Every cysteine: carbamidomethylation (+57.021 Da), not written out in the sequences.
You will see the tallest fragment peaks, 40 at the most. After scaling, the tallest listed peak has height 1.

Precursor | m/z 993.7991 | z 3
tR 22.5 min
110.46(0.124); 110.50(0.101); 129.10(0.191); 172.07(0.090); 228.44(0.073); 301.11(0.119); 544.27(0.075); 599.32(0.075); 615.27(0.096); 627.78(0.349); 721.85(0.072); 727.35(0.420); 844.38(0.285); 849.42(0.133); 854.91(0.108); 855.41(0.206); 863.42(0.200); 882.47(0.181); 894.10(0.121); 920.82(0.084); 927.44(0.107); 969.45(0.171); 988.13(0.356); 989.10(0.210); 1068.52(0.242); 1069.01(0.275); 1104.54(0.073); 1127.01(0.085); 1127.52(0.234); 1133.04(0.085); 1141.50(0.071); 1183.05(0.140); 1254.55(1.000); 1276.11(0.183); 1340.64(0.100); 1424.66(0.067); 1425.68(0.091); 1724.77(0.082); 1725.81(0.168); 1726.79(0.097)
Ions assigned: 172.07 is b2, 301.11 is b3, 615.27 is b6, 627.78 is y13 2+, 727.35 is y7, 844.38 is b9, 854.91 is b18-NH3 2+, 855.41 is y9, 863.42 is b18 2+, 969.45 is y10, 988.13 is precursor-NH3 3+, 1068.52 is y22 2+, 1127.01 is b24 2+, 1127.52 is b12, 1141.50 is y12, 1183.05 is y25 2+, 1254.55 is y13, 1276.11 is y27 2+, 1424.66 is y15, 1724.77 is y18, 1725.81 is b18
Assignment: NGEKGETGAP(ox)GLKGENGLP(ox)GDNGAP(ox)GPMGPR
Estimated probability: 30%
Also possible: anything else, probability 70%
Precursor neutral mass: 2978.375 Da

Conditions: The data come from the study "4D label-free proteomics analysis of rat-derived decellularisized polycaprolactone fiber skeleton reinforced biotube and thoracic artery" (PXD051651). Sampled organism(s): Rattus norvegicus. Experimental condition: material: decellularized polycaprolactone fiber reinforced biotube. The sample was digested using trypsin. Fragmentation: HCD; instrument: Orbitrap Fusion.